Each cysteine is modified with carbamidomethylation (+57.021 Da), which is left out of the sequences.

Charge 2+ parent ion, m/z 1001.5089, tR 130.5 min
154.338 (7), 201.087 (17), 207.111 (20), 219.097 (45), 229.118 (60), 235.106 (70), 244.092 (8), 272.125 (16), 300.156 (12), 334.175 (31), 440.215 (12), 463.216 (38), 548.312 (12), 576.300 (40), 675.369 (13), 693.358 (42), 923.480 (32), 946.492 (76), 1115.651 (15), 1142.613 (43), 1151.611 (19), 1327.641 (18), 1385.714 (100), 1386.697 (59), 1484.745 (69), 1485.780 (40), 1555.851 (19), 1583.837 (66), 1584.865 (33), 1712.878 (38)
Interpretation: AYVELVDRPVGGEVVEAAE
How sure: 0.99
Elemental formula: C88H140N22O31; Error: -1.1 ppm; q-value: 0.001; From protein: Large ribosomal subunit protein bL17 (rplQ, O52761); Location: 111-129; Precursor neutral mass: 2001.003 Da; Specificity: one end was not made by the enzyme
Peak identities:
m/z 201.087: y2-H2O
m/z 207.111: a2
m/z 219.097: y2
m/z 229.118: int VE
m/z 235.106: b2
m/z 244.092: int GGE
m/z 272.125: y3-H2O
m/z 300.156: int VEA
m/z 334.175: b3
m/z 440.215: int PVGGE
m/z 463.216: b4
m/z 576.300: b5
m/z 675.369: b6
m/z 693.358: b13^2+
m/z 946.492: b8
m/z 1142.613: b10
m/z 1327.641: y13
m/z 1583.837: b15
m/z 1712.878: b16

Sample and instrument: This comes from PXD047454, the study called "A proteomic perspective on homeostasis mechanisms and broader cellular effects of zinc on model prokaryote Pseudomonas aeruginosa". Sampled organism(s): Pseudomonas aeruginosa PAO1. Conditions of this sample: material: cells; medium: M9 minimal medium; time: 16 h (mid-log phase). Protease for the digest: trypsin. The spectra were recorded on Q Exactive.